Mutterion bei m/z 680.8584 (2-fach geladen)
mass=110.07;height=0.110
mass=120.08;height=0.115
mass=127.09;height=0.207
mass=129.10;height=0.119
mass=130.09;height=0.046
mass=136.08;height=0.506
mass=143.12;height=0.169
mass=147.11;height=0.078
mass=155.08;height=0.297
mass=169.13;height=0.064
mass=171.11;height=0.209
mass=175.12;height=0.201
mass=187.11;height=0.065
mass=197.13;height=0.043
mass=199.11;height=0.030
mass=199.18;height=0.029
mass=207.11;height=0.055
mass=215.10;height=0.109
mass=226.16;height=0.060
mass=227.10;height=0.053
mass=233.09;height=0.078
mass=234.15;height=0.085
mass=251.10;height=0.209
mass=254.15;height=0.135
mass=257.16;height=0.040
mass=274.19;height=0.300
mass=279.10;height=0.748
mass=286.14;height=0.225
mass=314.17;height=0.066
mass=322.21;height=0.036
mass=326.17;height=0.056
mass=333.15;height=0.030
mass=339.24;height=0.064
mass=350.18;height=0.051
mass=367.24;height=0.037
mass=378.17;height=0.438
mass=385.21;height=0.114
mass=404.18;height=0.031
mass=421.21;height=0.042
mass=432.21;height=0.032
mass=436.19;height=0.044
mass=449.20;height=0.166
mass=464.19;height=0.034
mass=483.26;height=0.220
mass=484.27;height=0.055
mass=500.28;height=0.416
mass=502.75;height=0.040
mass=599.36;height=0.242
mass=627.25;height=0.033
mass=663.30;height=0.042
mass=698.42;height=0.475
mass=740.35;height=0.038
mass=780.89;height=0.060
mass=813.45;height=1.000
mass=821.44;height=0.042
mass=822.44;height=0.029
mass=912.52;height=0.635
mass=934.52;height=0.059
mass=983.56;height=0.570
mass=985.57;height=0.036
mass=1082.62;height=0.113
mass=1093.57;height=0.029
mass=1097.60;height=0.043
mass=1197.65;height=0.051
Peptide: YDVAVDVVPEVR (almost certain, 99%)
Calculated mass: 1359.7034 Da
Share of listed intensity explained: 77%
Cleavages seen: 10 of 11
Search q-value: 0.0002
Peaks accounted for: 175.12 y1; 274.19 y2; 500.28 y4; 599.36 y5; 698.42 y6; 813.45 y7; 912.52 y8; 983.56 y9; 1082.62 y10; 1197.65 y11; 279.10 b2; 378.17 b3; 449.20 b4; 663.30 b6; 257.16 y2-NH3; 483.26 y4-NH3; 251.10 a2; 421.21 a4; 143.12 int. VA-CO; 169.13 int. VP-CO; 171.11 int. VA; 187.11 int. DV-CO; 197.13 int. VP; 199.11 int. PE-CO; 215.10 int. DV; 227.10 int. PE; 286.14 int. DVA; 314.17 int. VDV; 326.17 int. VPE; 385.21 int. DVAV; 136.08 imm Y

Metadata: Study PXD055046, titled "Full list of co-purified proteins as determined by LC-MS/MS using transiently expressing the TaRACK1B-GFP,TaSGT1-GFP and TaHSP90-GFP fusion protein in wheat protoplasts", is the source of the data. Species: Triticum aestivum. GFP-tagged wheat proteins TaRACK1B, TaSGT1 and TaHSP90 were transiently expressed in wheat protoplasts and immunoprecipitated to identify their co-purifying interacting proteins by LC-MS/MS. Each run holds the pull-down of one bait protein. Recorded for this sample: material: protoplasts; genotype: transient expression of TaSGT1-GFP; treatment: bait TaSGT1-GFP; time: 16 h after transfection; extract: immunoprecipitation eluate. The protein sample was treated with trypsin for digestion. Fragmentation = HCD.